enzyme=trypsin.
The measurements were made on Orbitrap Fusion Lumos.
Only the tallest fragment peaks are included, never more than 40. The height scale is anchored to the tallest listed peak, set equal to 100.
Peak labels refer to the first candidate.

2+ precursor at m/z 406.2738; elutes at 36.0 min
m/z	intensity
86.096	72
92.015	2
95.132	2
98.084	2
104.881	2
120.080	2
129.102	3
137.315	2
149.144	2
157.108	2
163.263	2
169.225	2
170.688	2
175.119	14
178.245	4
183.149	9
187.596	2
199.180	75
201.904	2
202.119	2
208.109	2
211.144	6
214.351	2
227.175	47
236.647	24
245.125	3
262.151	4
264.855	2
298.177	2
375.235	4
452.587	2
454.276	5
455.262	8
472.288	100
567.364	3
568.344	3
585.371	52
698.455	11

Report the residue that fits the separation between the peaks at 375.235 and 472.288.
The separation is 97.053, consistent with proline (P) at residue mass 97.053.

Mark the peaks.
175.119,y1+
262.151,y2+
375.235,y3+
472.288,y4+
236.647,y4++
585.371,y5+
698.455,y6+
227.175,b2+
157.108,y1-H2O+
245.125,y2-NH3+
454.276,y4-H2O+
455.262,y4-NH3+
567.364,y5-H2O+
568.344,y5-NH3+
199.180,a2+
183.149,internal-IP-CO
211.144,internal-IP
298.177,internal-PIS
86.096,imm(L/I)

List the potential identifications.
IIIPISR - high

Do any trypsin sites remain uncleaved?
No missed cleavages.

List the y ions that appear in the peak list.
y1, y2, y3, y4, y5 and y6.

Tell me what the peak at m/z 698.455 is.
Ion y6+ is the peak at m/z 698.455: the last 6 residues (IIPISR), charge 1+.